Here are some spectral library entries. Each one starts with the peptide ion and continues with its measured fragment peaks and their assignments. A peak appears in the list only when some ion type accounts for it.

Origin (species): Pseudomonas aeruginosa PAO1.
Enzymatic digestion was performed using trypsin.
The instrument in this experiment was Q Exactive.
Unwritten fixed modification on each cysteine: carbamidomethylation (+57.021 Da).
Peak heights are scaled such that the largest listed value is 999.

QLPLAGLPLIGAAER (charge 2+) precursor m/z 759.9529
157.133   40 "int(LA-CO)" / 171.113   57 "int(GL)" / 175.118   289 "y1" / 183.149   276 "int(LP-CO)" / 185.129   59 "int(LA)"
211.144   273 "int(LP)" / 214.155   274 "a2" / 224.138   70 "b2-H2O" / 242.150   80 "b2" / 282.183   68 "int(PLA)"
311.211   48 "a3" / 322.176   65 "b3-NH3" / 339.203   284 "b3" / 424.292   196 "a4" / 435.257   85 "b4-NH3"
446.236   75 "y4" / 452.287   189 "b4" / 503.261   56 "y5" / 616.343   164 "y6" / 826.477   999 "y8"
996.581   274 "y10" / 1067.621   232 "y11" / 1277.757   534 "y13"
Confidence: 0.99

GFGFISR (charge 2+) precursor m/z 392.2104
158.092   50 "y1-NH3" / 175.119   256 "y1" / 177.102   980 "a2" / 201.123   52 "int(IS)" / 205.097   218 "b2"
245.124   125 "y2-NH3" / 261.160   16 "int(FI)" / 262.118   60 "b3" / 262.151   114 "y2" / 318.181   22 "int(GFI)"
358.208   26 "y3-NH3" / 375.235   221 "y3" / 383.205   46 "precursor-H2O^2" / 405.214   15 "int(GFIS)" / 522.301   148 "y4"
561.314   49 "y5-H2O" / 562.303   23 "y5-NH3" / 579.324   999 "y5"
Confidence: 0.99